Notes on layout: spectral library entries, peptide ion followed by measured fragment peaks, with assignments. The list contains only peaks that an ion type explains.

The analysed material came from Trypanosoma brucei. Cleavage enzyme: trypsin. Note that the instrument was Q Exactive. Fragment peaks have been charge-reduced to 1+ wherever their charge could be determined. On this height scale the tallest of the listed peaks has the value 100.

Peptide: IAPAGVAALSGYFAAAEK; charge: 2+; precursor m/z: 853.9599
- [102.055,5] [imm E]
- [120.081,38] [imm F]
- [129.103,26] [y1-H2O]
- [130.086,6] [y1-NH3]
- [136.076,29] [imm Y]
- [141.102,35] [int(AP-CO)]
- [147.113,20] [y1]
- [157.134,11] [a2]
- [169.097,47] [int(AP)]
- [171.113,7] [int(VA)]
- [185.128,8] [b2]
- [201.124,6] [int(LS)]
- [226.119,68] [int(PAG)]
- [228.134,17] [int(AGV)]
- [240.134,13] [int(APA)]
- [258.145,9] [y2-H2O]
- [297.158,9] [int(APAG)]
- [299.170,8] [int(AGVA)]
- [325.188,61] [int(PAGV)]
- [347.193,14] [y3]
- [396.224,41] [int(PAGVA)]
- [410.237,5] [b5]
- [418.229,18] [y4]
- [467.262,43] [int(PAGVAA)]
- [489.267,8] [y5]
- [509.311,3] [b6]
- [580.345,23] [b7]
- [636.333,8] [y6]
- [651.384,4] [b8]
- [781.388,4] [y7-H2O]
- [856.426,32] [y8]
- [943.446,72] [y9]
- [1056.538,49] [y10]
- [1127.564,62] [y11]
- [1198.612,100] [y12]
- [1522.783,33] [y16]
Posterior probability: 99%